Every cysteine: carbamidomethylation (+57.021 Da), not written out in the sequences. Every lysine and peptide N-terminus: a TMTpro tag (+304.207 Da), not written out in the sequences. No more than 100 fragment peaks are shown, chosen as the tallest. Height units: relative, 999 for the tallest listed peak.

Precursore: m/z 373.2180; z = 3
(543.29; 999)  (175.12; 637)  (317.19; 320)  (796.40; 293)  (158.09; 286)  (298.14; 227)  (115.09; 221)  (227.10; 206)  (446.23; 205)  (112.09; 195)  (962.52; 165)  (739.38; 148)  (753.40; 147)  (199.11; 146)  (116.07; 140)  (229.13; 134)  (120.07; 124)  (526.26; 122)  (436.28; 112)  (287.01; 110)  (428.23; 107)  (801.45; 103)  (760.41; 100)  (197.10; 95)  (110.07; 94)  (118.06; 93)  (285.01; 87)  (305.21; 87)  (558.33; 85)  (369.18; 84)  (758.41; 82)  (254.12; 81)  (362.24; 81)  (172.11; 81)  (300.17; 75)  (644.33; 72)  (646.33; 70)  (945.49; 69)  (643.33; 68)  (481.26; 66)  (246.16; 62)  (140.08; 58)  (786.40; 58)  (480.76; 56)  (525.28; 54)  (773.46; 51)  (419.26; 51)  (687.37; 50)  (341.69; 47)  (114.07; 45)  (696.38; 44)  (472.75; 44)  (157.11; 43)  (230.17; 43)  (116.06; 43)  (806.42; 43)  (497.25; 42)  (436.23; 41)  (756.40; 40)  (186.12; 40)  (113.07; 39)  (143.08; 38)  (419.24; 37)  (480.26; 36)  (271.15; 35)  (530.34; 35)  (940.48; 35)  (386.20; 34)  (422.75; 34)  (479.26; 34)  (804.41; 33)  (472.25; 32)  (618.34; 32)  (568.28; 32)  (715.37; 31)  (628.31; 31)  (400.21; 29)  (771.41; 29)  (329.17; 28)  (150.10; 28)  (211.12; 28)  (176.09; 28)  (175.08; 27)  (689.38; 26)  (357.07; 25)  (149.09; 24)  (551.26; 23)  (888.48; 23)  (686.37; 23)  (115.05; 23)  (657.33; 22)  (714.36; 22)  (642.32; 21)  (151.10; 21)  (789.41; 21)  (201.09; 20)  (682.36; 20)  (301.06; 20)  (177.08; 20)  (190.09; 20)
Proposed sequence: GGRPEAAR (prob. 99%)
Formula: C40[13C]7H81N15[15N]2O14 | Calculated monoisotopic mass: 1116.6324 Da | Explained intensity: 56% | Backbone bonds with an ion: 7 of 7 | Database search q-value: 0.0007 | Protein match: Integrin, alpha 10 (Itga10, E9Q6R1) | Measured neutral mass: 1116.632 Da | Order taken from the database: none
Peak annotations: y1 (175.12), y2 (246.16), y3 (317.19), y4 (446.23), y5 (543.29), b1 (362.24), b2 (419.26), b5 (801.45), y1-18 (157.11), y1-17 (158.09), y2-17 (229.13), y3-17 (300.17), y4-18 (428.23), y5-18 (525.28), y5-17 (526.26), y6-17 (682.36), y6-17^2+ (341.69), y7-17 (739.38), b3-17 (558.33), a5 (773.46), int(AA-28) (115.09), int(AA) (143.08), int(PE-28) (199.11), int(EA) (201.09), int(PE) (227.10), int(PEA) (298.14), int(PEAA) (369.18), immonium R-17 (112.09), cleaved tag (305.21)

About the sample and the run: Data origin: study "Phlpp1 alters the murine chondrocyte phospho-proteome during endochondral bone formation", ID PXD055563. The sample was obtained from Mus musculus. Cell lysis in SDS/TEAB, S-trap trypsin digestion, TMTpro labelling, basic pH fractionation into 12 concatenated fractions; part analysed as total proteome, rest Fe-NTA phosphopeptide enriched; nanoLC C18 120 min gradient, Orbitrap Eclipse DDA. The sample: material: chondrocytes; extract: total protein (unenriched); fraction: 04. Proteins were proteolysed with trypsin.